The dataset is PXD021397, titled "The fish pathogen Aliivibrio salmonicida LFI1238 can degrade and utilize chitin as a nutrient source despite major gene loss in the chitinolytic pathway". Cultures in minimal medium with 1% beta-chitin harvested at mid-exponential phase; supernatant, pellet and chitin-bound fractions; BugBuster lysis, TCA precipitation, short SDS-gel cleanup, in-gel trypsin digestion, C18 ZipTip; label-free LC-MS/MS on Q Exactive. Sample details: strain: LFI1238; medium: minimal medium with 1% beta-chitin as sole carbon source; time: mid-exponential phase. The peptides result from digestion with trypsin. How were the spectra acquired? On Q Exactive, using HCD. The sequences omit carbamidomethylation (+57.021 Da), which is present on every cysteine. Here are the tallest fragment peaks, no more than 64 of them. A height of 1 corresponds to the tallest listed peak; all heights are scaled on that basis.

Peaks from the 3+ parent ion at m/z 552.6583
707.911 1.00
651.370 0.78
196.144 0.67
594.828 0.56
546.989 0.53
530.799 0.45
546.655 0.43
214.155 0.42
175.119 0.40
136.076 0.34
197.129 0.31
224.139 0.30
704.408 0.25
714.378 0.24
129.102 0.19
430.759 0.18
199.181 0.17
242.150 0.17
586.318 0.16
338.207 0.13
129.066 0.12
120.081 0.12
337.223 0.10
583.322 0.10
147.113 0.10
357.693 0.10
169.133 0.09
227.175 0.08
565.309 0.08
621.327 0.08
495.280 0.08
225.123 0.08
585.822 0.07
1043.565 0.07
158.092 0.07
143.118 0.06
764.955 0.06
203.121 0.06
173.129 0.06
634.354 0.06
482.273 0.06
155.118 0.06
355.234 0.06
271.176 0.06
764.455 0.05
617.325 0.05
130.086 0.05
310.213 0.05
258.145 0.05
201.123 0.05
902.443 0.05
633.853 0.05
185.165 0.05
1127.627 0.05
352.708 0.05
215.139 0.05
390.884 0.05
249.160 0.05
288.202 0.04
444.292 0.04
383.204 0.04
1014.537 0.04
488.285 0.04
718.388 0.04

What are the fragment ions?
175.119 [y1], 288.202 [y2], 444.292 [y4], 704.408 [y6], 352.708 [y6++], 430.759 [y7++], 495.280 [y8++], 530.799 [y9++], 594.828 [y10++], 651.370 [y11++], 707.911 [y12++], 764.455 [y13++], 242.150 [b2], 355.234 [b3], 158.092 [y1-NH3], 271.176 [y2-NH3], 1043.565 [y9-NH3], 585.822 [y10-H2O++], 586.318 [y10-NH3++], 224.139 [b2-H2O], 225.123 [b2-NH3], 337.223 [b3-H2O], 338.207 [b3-NH3], 214.155 [a2], 546.655 [precursor-H2O+++], 199.181 [internal II-CO], 227.175 [internal II], 383.204 [internal ERP], 136.076 [imm Y], 546.989 [precursor-H2O+++ iso1], 764.955 [y13++ iso1]

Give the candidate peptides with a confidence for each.
QIILQAERPYGVIR (confidence 99%)

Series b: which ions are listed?
b2 and b3.